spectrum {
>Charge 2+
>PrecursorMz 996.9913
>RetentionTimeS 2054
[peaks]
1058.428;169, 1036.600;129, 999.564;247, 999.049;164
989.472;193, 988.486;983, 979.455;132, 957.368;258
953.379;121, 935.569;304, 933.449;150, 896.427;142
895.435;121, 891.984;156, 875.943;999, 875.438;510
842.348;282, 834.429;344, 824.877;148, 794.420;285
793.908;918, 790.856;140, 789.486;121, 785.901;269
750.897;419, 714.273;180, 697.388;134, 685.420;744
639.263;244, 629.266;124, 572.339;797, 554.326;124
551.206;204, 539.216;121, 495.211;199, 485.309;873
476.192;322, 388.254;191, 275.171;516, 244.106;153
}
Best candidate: GWYSYNADTHIISPIAGK (0.99)
Modified residues: none
Molecular formula: C92H133N23O27
Calculated monoisotopic mass: 1991.9741 Da
Matched intensity: 68%
Cleavages seen: 11 of 17
Order not fixed by the main ion series: G1-W2, S4-A7, H10-I11, G17-K18
Annotated peaks:
y16++ M+1: 875.943
parent-NH3++: 988.486
y15++: 793.908
y5+: 485.309
y6+: 572.339
y7+: 685.420
y3+: 275.171
y16++: 875.438
b4-H2O+: 476.192
y9+: 935.569
b7+: 842.348
b8+: 957.368
b5-H2O+: 639.263
y4+: 388.254
b9+: 1058.428
b2+: 244.106
y10+: 1036.600
y6-H2O+: 554.326
b16++: 895.435

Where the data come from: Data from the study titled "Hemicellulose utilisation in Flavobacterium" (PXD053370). Species of origin: Flavobacterium sp. F52. The sample: strain: DSM2064 (UW101); material: whole cells; medium: minimal A medium with xyloglucan. Protease used: trypsin. Data acquired on Orbitrap Fusion.